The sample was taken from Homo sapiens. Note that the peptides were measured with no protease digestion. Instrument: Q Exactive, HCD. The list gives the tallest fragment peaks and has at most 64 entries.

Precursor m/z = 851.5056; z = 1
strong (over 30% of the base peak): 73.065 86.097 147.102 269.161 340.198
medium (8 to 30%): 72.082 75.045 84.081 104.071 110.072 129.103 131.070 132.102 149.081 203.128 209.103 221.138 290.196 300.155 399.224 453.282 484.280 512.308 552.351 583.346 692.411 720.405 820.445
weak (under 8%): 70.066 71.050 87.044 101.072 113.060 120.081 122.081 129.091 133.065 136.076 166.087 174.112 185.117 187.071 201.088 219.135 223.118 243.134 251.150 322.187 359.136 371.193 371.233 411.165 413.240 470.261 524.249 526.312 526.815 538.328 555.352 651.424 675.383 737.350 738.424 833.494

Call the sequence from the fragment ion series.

Given a precursor m/z of 851.5056 and a charge of 1+, the neutral mass equals 850.498 Da.

Take water plus a proton (19.018) as the start and read the y series from the C-terminus:
y1 132.102: +113.084 = L/I
y2 269.161: +137.059 = H
y3 340.198: +71.037 = A
y4 453.282: +113.084 = L/I
y5 552.351: +99.069 = V
y6 651.424: +99.073 = V
The gap from the last y ion to the whole peptide (MH+) is 200.08, which corresponds to possibly A + E, or C + P

We read the b series from the N-terminus, starting from a proton (1.007):
b2 201.088: +200.081 = possibly A + E, or C + P
b3 300.155: +99.067 = V
b4 399.224: +99.069 = V
b5 512.308: +113.084 = L/I
b6 583.346: +71.038 = A
b7 720.405: +137.059 = H
From the end of the b ladder to the whole peptide (MH+, less water): 113.09 = L/I

Reading, N- to C-terminus: [200.081 Da]VVLAHL (unresolved stretches are given as masses). Leu and Ile weigh the same, so both are written L.

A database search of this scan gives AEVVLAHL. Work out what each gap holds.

AE accounts for the 200.081 gap (calc. 200.080).
Calculated mass 850.491 Da; observed 850.498 Da.

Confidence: 90%
Interpreted peaks: y2 = 269.16, y3 = 340.20, immonium L/I = 86.10, b3 = 300.16, y4 = 453.28, b7 = 720.41, b4 = 399.22, b6 = 583.35, immonium V = 72.08, b5 = 512.31, immonium H = 110.07, a7 = 692.41, internal AH = 209.10, y1 = 132.10, y5 = 552.35, y2-H2O = 251.15, b2 = 201.09, y3-H2O = 322.19, precursor-H2O = 833.49, a6 = 555.35, y6 = 651.42